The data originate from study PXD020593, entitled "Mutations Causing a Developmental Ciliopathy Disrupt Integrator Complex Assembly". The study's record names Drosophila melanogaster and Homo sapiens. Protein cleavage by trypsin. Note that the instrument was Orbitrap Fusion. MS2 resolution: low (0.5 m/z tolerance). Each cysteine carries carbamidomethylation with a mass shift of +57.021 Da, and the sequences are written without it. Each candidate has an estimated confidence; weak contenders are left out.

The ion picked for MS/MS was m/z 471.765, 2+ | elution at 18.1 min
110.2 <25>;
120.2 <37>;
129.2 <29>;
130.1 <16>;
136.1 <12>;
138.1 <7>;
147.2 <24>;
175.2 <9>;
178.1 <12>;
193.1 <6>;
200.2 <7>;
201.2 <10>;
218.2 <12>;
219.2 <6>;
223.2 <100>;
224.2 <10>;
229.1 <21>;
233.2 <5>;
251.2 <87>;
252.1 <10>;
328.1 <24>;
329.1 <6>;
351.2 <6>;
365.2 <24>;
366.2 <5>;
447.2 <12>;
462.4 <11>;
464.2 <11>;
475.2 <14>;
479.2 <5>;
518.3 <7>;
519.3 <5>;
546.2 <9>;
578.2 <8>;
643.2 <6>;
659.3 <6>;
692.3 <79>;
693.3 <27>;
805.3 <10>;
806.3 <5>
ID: HLPMVFAK
Confidence in the match: 0.99
Mods: none | Formula: C45H71N11O9S | Observed mass: 941.515 Da | Order not fixed by the main ion series: P3-M4
Explained peaks: {"223.2": "a2", "251.2": "b2", "692.3": "y6", "120.2": "immonium F", "129.2": "y1-H2O", "693.3": "y6 13C", "147.2": "y1", "365.2": "y3", "447.2": "y4-NH3", "218.2": "y2", "464.2": "y4", "201.2": "y2-NH3", "805.3": "y7", "578.2": "b5", "200.2": "y2-H2O", "479.2": "b4", "366.2": "y3 13C", "233.2": "b2-H2O", "806.3": "y7 13C"}